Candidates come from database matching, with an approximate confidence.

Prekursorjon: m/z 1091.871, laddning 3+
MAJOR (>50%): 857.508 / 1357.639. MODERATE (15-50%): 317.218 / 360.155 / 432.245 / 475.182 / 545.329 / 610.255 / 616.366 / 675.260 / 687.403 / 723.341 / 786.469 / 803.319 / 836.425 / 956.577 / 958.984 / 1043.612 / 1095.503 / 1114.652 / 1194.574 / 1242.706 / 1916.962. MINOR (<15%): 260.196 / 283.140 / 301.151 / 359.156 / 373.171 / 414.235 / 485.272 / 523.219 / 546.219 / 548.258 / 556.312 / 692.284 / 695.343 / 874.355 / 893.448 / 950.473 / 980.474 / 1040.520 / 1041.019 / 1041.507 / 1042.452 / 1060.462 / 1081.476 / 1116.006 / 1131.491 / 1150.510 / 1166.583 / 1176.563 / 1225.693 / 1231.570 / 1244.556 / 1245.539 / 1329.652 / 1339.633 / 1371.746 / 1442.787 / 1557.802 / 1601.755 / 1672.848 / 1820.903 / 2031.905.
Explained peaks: y2 +KI 260.196, y3 +G 317.218, y4 +D 432.245, y5 +L 545.329, y6 +A 616.366, y7 +A 687.403, y8 +V 786.469, y9 +A 857.508, y10 +V 956.577, y11 +S 1043.612, y12 +A 1114.652, y13 +Q 1242.706, y14 +E 1371.746, y15 +A 1442.787, y16 +D 1557.802, y17 +D 1672.848, y19 +PF 1916.962, y19++ 958.984, y20++ +Y 1040.520, b6 610.255, b7 +I 723.341, b8 +I 836.425, b9 +G 893.448, b10 +S 980.474, b11 +D 1095.503, b11++ 548.258, b12 +V 1194.574, b13 +Y 1357.639, b15 +PF 1601.755, b19 2031.905, b21++ +QA 1116.006, b24++ +SVA 1244.556, y4-H2O 414.235, y19-NH3++ 950.473, b12-H2O 1176.563, b13-H2O 1339.633, b22-H2O++ 1150.510, a7 695.343, a12 1166.583, int. DGK 301.151, int. GSDV 359.156, int. PFD 360.155, int. IGSD 373.171, int. PFDD 475.182, int. YPFD 523.219, int. PFDDA 546.219, int. PFDDAE 675.260, y20++ iso1 1041.019
Peptide candidates:
1. GHETGQIIGSDVYPFDDAEQASVAVAALDGKI 99%
Modified residues: none | Bond coverage: 24 of 31 | Species: Paracoccus denitrificans

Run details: Species sampled: Paracoccus denitrificans SD1. Experimental condition: material: cells. Digested with trypsin. The instrument was Orbitrap Exploris 480, and the fragmentation method was HCD.